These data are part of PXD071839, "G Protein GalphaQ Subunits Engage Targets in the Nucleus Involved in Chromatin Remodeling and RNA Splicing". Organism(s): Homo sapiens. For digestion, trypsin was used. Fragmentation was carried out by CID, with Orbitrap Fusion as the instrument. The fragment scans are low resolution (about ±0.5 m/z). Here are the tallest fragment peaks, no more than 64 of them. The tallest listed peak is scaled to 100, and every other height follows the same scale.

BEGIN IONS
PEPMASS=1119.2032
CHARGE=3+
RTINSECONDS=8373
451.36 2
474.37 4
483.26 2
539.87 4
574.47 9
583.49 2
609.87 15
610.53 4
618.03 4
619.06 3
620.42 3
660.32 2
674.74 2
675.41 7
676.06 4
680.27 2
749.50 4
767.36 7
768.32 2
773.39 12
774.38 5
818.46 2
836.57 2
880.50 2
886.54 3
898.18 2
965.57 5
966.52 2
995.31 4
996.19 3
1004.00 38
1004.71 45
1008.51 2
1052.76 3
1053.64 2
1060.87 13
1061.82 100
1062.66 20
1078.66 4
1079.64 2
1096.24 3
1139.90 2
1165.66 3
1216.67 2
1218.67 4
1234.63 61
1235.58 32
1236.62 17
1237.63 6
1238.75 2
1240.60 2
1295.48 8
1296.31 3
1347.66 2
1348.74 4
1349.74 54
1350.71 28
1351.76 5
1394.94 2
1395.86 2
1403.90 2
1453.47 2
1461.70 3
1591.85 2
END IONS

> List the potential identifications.
  [TMTpro]-SEVESELSAIPDGFENIPEQLSC[Carbamidomethyl]ESER - 99%

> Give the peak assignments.
767.36 y6, 880.50 y7, 1008.51 y8, 1234.63 y10, 618.03 y10^2+, 1347.66 y11, 1461.70 y12, 898.18 y15^2+, 1004.00 y17^2+, 1060.87 y18^2+, 1096.24 y19^2+, 620.42 b3, 749.50 b4, 965.57 b6, 1078.66 b7, 1165.66 b8, 1349.74 b10, 1061.82 b17^2+, 574.47 b8-H2O^2+, 1218.67 b9-H2O, 1052.76 b17-H2O^2+, 768.32 y6 iso1, 966.52 b6 iso1, 1079.64 b7 iso1, 1235.58 y10 iso1, 1350.71 b10 iso1

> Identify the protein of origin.
Flap endonuclease GEN homolog 1 (GEN1, Q17RS7), residues 612 to 638.

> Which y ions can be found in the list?
y6, y7, y8, y10, y11, y12, y15, y17, y18 and y19.

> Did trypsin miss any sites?
None present.